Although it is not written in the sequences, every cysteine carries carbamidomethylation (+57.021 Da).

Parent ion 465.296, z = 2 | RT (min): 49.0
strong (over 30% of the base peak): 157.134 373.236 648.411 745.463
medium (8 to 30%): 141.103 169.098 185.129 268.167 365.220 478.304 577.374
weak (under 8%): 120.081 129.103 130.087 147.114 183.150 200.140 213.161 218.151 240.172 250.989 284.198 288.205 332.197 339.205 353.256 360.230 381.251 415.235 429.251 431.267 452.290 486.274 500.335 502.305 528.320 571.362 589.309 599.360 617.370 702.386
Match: AIPAVIFAK
Probability: 0.99
Mods: none; Molecular formula: C46H76N10O10; Cleavages seen: 7 of 8; From protein: Secernin-2 (SCRN2, Q96FV2); Location: 23-31; Organism: Homo sapiens; Order not shown by the fragments: A1-I2
Matched peaks: 120.081 is F immonium, 129.103 is y(1)-H2O, 130.087 is y(1)-NH3, 141.103 is internal PA-CO, 147.114 is y(1), 157.134 is a(2), 169.098 is internal PA, 185.129 is b(2), 200.140 is y(2)-H2O, 213.161 is internal VI, 218.151 is y(2), 268.167 is internal PAV, 284.198 is internal AVI, 332.197 is internal IFA, 360.230 is internal VIF, 365.220 is y(3), 373.236 is y(7)²⁺, 381.251 is internal IPAV, 431.267 is internal AVIF, 452.290 is b(5), 478.304 is y(4), 528.320 is internal PAVIF, 577.374 is y(5), 599.360 is internal PAVIFA, 648.411 is y(6), 745.463 is y(7)

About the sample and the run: The analysed material came from Homo sapiens. Tandem mass spectra were obtained by HCD.